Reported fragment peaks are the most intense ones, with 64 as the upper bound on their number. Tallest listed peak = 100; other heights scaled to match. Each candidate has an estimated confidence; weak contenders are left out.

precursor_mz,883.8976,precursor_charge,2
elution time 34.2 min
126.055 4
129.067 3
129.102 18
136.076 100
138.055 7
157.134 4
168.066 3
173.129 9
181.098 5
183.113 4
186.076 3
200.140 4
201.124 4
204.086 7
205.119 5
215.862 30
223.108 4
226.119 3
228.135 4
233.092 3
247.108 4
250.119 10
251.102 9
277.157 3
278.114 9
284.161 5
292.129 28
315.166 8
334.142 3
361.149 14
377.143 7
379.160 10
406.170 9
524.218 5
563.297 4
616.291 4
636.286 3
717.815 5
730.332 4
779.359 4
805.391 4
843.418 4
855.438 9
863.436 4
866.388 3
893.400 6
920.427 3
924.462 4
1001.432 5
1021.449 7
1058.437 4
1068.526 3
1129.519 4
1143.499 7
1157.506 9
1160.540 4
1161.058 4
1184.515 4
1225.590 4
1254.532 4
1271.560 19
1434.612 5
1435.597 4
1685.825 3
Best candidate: GAYSYTDKDGVNYQVS
Certainty: 0.99
Modifications: none
Chemical formula: C77H111N19O29
Monoisotopic mass: 1765.7795 Da
Error: +0.6 ppm
Intensity explained: 57%
Neutral mass: 1765.781 Da
Order taken from the database: G1-A2, T6-D9, V15-S16
Ion assignments:
126.055 4 [unknown]
129.067 3 [b(2)]
129.102 18 [unknown]
136.076 100 [imm Y]
138.055 7 [unknown]
157.134 4 [unknown]
168.066 3 [unknown]
173.129 9 [unknown]
181.098 5 [unknown]
183.113 4 [unknown]
186.076 3 [unknown]
200.140 4 [QV-CO internal]
201.124 4 [unknown]
204.086 7 [unknown]
205.119 5 [y(2)]
215.862 30 [unknown]
223.108 4 [YS-CO internal]
226.119 3 [unknown]
228.135 4 [QV internal]
233.092 3 [YS-H2O internal]
247.108 4 [unknown]
250.119 10 [NY-CO internal]
251.102 9 [YS internal]
277.157 3 [unknown]
278.114 9 [NY internal]
284.161 5 [unknown]
292.129 28 [b(3)]
315.166 8 [y(3)-H2O]
334.142 3 [unknown]
361.149 14 [b(4)-H2O]
377.143 7 [unknown]
379.160 10 [b(4)]
406.170 9 [NYQ internal]
524.218 5 [b(5)-H2O]
563.297 4 [unknown]
616.291 4 [unknown]
636.286 3 [b(12)++]
717.815 5 [b(13)++]
730.332 4 [unknown]
779.359 4 [unknown]
805.391 4 [unknown]
843.418 4 [unknown]
855.438 9 [unknown]
863.436 4 [unknown]
866.388 3 [unknown]
893.400 6 [unknown]
920.427 3 [unknown]
924.462 4 [unknown]
1001.432 5 [b(9)]
1021.449 7 [unknown]
1058.437 4 [b(10)]
1068.526 3 [unknown]
1129.519 4 [a(11)]
1143.499 7 [unknown]
1157.506 9 [b(11)]
1160.540 4 [unknown]
1161.058 4 [unknown]
1184.515 4 [unknown]
1225.590 4 [y(11)]
1254.532 4 [b(12)-NH3]
1271.560 19 [b(12)]
1434.612 5 [b(13)]
1435.597 4 [unknown]
1685.825 3 [unknown]

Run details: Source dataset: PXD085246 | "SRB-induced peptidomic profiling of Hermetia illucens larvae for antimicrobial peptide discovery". The sample was obtained from Hermetia illucens. Recorded for this sample: material: whole larvae; time: fifth-instar larvae, 24 h after challenge; treatment: untreated control; extract: 8 M urea lysate, ultrafiltration filtrate (peptides). No protease was used to prepare these peptides. Acquisition: HCD on Q Exactive HF-X.